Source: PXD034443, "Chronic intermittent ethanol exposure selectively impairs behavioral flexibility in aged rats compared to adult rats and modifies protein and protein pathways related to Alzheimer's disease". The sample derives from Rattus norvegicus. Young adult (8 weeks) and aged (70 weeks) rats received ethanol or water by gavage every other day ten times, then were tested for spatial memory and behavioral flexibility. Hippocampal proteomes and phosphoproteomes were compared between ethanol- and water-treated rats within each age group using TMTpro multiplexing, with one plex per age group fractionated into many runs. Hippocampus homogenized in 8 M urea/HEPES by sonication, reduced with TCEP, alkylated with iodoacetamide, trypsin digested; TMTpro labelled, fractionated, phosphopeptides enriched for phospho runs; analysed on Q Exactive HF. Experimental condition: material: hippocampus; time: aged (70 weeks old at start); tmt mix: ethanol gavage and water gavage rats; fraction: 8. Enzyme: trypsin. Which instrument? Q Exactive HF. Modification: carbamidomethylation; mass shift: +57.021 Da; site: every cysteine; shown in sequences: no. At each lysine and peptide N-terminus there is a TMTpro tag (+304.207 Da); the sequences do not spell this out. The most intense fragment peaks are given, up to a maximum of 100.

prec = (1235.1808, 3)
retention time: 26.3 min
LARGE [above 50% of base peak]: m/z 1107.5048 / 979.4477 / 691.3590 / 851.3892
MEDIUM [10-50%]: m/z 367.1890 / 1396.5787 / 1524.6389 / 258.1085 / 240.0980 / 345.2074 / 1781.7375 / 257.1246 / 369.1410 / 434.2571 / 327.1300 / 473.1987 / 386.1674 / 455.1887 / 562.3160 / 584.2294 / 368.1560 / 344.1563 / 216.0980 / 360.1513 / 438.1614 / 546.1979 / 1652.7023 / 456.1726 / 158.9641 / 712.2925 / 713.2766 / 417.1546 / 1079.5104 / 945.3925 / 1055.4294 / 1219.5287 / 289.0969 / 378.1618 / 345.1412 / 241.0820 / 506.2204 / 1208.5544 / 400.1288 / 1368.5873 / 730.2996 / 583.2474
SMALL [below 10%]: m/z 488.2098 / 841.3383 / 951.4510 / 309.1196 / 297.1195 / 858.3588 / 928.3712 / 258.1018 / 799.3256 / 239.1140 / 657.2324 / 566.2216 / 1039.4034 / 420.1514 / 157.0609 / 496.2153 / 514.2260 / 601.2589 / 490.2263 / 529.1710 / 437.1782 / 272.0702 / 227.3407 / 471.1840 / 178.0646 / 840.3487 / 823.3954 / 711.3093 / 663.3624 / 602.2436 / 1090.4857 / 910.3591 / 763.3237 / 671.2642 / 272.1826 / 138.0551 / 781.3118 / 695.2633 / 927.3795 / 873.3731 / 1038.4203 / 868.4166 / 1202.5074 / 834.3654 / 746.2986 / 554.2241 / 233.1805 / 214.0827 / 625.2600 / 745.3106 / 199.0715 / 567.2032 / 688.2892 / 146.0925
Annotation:
y4: 378.16
y5: 506.22
y7: 763.32
b1: 434.26
b2: 562.32
b3: 691.36
b4: 851.39
b5: 979.45
b6: 1107.50
b8: 1396.58
b9: 1524.64
b10: 1652.70
b11: 1781.74
y4-H2O: 360.15
y5-H2O: 488.21
y7-H2O: 745.31
y7-NH3: 746.30
y8-H2O: 873.37
b4-NH3: 834.37
b6-NH3: 1090.49
b7-NH3: 1219.53
a3: 663.36
a4: 823.40
a5: 951.45
a6: 1079.51
a8: 1368.59
internal QES-H2O: 327.13
internal SQQ: 344.16
internal QES: 345.14
internal QQE-H2O: 368.16
internal QQE: 386.17
internal CQQ: 417.15
internal QQES: 473.20
internal QQEQ: 514.23
internal QECQ: 546.20
Hits:
1) EQECQQECQQESQQESQQESQQEQQGSS (confidence 0.90)
Modifications: only the fixed ones
Error: +0.1 ppm
Explained intensity: 52%
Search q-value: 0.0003
Source protein: Protein S100-A16 (S100a16, A6J6N9)
Protein positions: 96-123